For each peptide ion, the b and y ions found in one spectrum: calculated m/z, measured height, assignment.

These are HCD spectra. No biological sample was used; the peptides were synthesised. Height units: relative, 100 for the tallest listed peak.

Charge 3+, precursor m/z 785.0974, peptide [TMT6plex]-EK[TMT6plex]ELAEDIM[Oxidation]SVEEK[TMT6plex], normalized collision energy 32
359.213,2% (b(1))
376.276,18% (y(1))
423.260,9% (b(3) 2+)
479.802,8% (b(4) 2+)
484.252,2% (y(6) 2+)
505.318,16% (y(2))
515.321,11% (b(5) 2+)
579.842,14% (b(6) 2+)
634.361,32% (y(3))
637.356,100% (b(7) 2+)
693.898,32% (b(8) 2+)
733.429,14% (y(4))
767.415,21% (b(9) 2+)
810.931,10% (b(10) 2+)
820.461,30% (y(5))
845.513,2% (b(3))
860.466,3% (b(11) 2+)
924.987,4% (b(12) 2+)
958.597,2% (b(4))
967.497,7% (y(6))
989.508,4% (b(13) 2+)
1029.635,3% (b(5))
1080.581,4% (y(7))
1158.677,3% (b(6))
1195.608,2% (y(8))
1273.704,9% (b(7))
1386.788,4% (b(8))

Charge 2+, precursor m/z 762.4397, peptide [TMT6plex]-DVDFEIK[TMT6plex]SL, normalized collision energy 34
345.197,64% (b(1))
444.266,24% (b(2))
559.292,100% (b(3))
576.392,35% (y(3))
653.376,69% (b(7) 2+)
689.476,35% (y(4))
696.892,32% (b(8) 2+)
818.518,12% (y(5))
835.404,48% (b(5))
948.488,22% (b(6))
965.587,51% (y(6))
1080.614,19% (y(7))
1179.682,18% (y(8))

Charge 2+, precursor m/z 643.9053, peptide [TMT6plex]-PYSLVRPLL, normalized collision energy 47
132.102,4% (y(1))
245.186,18% (y(2))
327.223,4% (b(1))
342.239,19% (y(3))
473.290,8% (b(6) 2+)
480.797,5% (y(8) 2+)
490.286,35% (b(2))
498.340,9% (y(4))
577.318,100% (b(3))
597.408,9% (y(5))
690.402,65% (b(4))
710.492,4% (y(6))
789.471,23% (b(5))
797.524,9% (y(7))
945.572,4% (b(6))
960.588,8% (y(8))

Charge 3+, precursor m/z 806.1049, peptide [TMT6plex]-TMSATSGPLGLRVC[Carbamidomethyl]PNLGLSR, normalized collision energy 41
175.119,100% (y(1))
262.151,16% (y(2))
331.218,63% (b(1))
375.235,9% (y(3))
432.257,26% (y(4))
462.258,34% (b(2))
545.341,15% (y(5))
549.290,44% (b(3))
620.328,46% (b(4))
671.375,12% (y(12) 2+)
721.375,28% (b(5))
756.436,70% (y(7))
804.954,11% (y(15) 2+)
808.407,16% (b(6))
830.939,16% (b(14) 2+)
865.429,80% (b(7))
916.467,49% (y(8))
936.487,58% (b(16) 2+)
978.028,16% (y(19) 2+)
1015.535,35% (y(9))
1021.540,14% (b(18) 2+)
1075.566,10% (b(9))
1121.598,16% (b(20) 2+)
1132.587,12% (b(10))

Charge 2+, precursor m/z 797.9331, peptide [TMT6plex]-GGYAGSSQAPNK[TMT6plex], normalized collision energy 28
287.192,10% (b(1))
344.213,7% (b(2))
376.276,24% (y(1))
507.276,21% (b(3))
578.314,24% (b(4))
587.371,100% (y(3))
635.335,7% (b(5))
658.409,34% (y(4))
722.367,14% (b(6))
786.467,10% (y(5))
809.399,7% (b(7))
873.499,17% (y(6))
937.458,38% (b(8))
960.531,7% (y(7))
1008.495,69% (b(9))
1017.553,21% (y(8))
1088.590,14% (y(9))
1219.590,10% (b(11))

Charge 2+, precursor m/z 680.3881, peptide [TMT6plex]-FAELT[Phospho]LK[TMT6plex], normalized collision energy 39
376.276,100% (y(1))
377.239,28% (b(1))
448.276,20% (b(2))
489.360,32% (y(2))
577.318,30% (b(3))
690.402,15% (b(4))

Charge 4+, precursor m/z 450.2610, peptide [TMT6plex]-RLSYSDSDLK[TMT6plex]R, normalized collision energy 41
175.119,85% (y(1))
193.639,27% (b(1) 2+)
250.181,5% (b(2) 2+)
266.692,4% (y(2) 2+)
293.697,10% (b(3) 2+)
323.234,96% (y(3) 2+)
375.229,4% (b(4) 2+)
380.748,6% (y(4) 2+)
418.745,12% (b(5) 2+)
424.264,55% (y(5) 2+)
476.258,100% (b(6) 2+)
481.777,15% (y(6) 2+)
499.355,2% (b(2))
519.775,13% (b(7) 2+)
525.293,42% (y(7) 2+)
541.975,10% (b(10) 3+)
577.288,79% (b(8) 2+)
586.387,4% (b(3))
606.825,9% (y(8) 2+)
633.830,4% (b(9) 2+)
650.341,9% (y(9) 2+)
706.883,5% (y(10) 2+)
749.451,2% (b(4))
951.510,7% (b(6))
1153.569,10% (b(8))
1266.653,2% (b(9))

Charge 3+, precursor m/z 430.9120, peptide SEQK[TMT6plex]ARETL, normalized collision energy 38
132.102,24% (y(1))
217.082,29% (b(2))
233.150,9% (y(2))
465.272,14% (b(6) 2+)
473.798,46% (y(6) 2+)
518.293,12% (y(4))
537.827,100% (y(7) 2+)
580.317,7% (b(8) 2+)
589.330,52% (y(5))
602.348,12% (y(8) 2+)

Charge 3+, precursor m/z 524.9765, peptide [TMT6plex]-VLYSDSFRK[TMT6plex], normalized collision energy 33
329.239,8% (b(1))
340.226,2% (y(3) 2+)
376.276,11% (y(1))
383.742,100% (y(4) 2+)
441.256,1% (y(5) 2+)
442.323,8% (b(2))
566.303,3% (y(7) 2+)
599.327,3% (b(8) 2+)
605.386,4% (b(3))
622.845,9% (y(8) 2+)
692.418,2% (b(4))
807.445,19% (b(5))
894.477,2% (b(6))

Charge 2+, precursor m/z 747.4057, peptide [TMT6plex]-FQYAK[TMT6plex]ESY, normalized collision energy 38
182.081,3% (y(1))
269.113,3% (y(2))
377.239,100% (b(1))
505.297,95% (b(2))
548.831,36% (b(5) 2+)
613.353,52% (b(6) 2+)
656.869,25% (b(7) 2+)
668.361,54% (b(3))
739.398,61% (b(4))
755.414,41% (y(4))
826.451,44% (y(5))
989.514,38% (y(6))
1117.573,30% (y(7))